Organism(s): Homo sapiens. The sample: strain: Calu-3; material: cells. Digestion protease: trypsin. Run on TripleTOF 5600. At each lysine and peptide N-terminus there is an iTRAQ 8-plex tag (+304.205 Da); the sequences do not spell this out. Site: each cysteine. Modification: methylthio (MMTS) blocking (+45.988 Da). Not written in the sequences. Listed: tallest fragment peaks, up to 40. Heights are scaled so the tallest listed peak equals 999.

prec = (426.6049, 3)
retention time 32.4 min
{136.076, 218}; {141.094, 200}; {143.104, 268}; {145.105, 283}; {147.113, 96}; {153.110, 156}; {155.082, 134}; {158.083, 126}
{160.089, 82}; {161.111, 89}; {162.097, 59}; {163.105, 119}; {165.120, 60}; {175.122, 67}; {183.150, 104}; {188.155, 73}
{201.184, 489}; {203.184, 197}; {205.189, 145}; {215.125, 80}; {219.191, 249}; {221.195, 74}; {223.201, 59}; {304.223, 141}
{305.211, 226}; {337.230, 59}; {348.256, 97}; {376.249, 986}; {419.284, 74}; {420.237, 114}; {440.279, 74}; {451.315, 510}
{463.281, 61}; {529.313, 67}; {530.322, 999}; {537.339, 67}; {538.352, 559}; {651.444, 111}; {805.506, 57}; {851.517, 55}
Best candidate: APGPLSK
Match confidence: 0.99
Calculated mass: 1276.7964 Da
Mass error: -2.8 ppm
Matched intensity: 46%
Bonds covered: 5 of 6
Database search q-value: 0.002
From protein: Transcription intermediary factor 1-beta (TRIM28, Q13263)
Residues: 428-434
Protein's organism: Homo sapiens
Observed mass: 1276.793 Da
Order taken from the database: P4-L5
Peak labels:
y1 451.32
y2 538.35
y5 805.51
b1 376.25
b3 530.32
a1 348.26
PG internal 155.08
cleaved tag 305.21